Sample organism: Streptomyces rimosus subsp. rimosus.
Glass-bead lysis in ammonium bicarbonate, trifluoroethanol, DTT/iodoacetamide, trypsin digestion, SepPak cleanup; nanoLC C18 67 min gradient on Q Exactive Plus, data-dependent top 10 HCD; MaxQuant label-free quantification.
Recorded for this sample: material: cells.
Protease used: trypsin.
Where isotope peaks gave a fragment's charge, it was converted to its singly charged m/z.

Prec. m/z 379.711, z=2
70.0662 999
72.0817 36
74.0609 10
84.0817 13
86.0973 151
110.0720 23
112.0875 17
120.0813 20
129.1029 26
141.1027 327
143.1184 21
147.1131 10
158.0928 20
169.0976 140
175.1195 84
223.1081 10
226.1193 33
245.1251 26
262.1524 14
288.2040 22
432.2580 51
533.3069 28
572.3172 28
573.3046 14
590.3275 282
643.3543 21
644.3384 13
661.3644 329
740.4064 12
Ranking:
  PAGTGLSR (confidence 0.99)
Monoisotopic mass: 757.4083 Da; Explained intensity: 93%; Cleavages seen: 6 of 7; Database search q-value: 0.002; Precursor neutral mass: 757.407 Da; Cleavage: one end was not made by the enzyme; Order not shown by the fragments: G5-L6
Annotated peaks: 175.1195 y1 +R, 262.1524 y2 +S, 432.2580 y4 +GL, 533.3069 y5 +T, 590.3275 y6 +G, 661.3644 y7 +A, 169.0976 b2 +PA, 226.1193 b3 +G, 158.0928 y1-NH3, 245.1251 y2-NH3, 572.3172 y6-H2O, 573.3046 y6-NH3, 643.3543 y7-H2O, 644.3384 y7-NH3, 141.1027 a2, 70.0662 immonium P, 74.0609 immonium T, 86.0973 immonium L/I, 112.0875 immonium R-NH3